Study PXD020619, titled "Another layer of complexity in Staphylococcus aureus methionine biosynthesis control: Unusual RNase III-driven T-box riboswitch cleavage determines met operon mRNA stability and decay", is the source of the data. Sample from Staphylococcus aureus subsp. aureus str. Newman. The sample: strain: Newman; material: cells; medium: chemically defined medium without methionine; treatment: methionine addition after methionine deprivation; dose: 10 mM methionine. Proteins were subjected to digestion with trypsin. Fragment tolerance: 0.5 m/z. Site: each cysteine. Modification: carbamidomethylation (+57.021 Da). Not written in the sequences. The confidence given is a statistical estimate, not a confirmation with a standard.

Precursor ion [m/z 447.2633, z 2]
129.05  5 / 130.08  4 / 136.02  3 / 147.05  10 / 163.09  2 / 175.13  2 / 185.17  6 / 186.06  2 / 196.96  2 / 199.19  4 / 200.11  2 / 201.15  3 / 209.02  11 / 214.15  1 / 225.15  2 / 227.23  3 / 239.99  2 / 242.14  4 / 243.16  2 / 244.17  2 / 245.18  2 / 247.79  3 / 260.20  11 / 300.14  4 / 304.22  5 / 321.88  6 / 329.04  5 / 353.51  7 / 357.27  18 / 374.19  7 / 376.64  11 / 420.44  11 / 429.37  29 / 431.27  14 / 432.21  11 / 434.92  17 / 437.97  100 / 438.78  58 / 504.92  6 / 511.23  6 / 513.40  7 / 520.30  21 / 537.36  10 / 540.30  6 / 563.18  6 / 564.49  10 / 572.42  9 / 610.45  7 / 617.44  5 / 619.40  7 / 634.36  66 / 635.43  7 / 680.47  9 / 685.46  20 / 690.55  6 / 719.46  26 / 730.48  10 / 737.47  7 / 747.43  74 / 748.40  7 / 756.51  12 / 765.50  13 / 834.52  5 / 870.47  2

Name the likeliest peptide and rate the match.
RSIYNLK
How sure: almost certain

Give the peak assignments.
136.02 is imm Y | 147.05 is y1 | 227.23 is b2-NH3 | 242.14 is y2-H2O | 244.17 is b2 | 260.20 is y2 | 357.27 is b3 | 374.19 is y3 | 437.97 is p-H2O^2 | 520.30 is b4 | 537.36 is y4 | 634.36 is b5 | 635.43 is b5 iso1 | 719.46 is y6-H2O or a6 | 730.48 is b6-NH3 | 737.47 is y6 | 747.43 is b6 | 748.40 is b6 iso1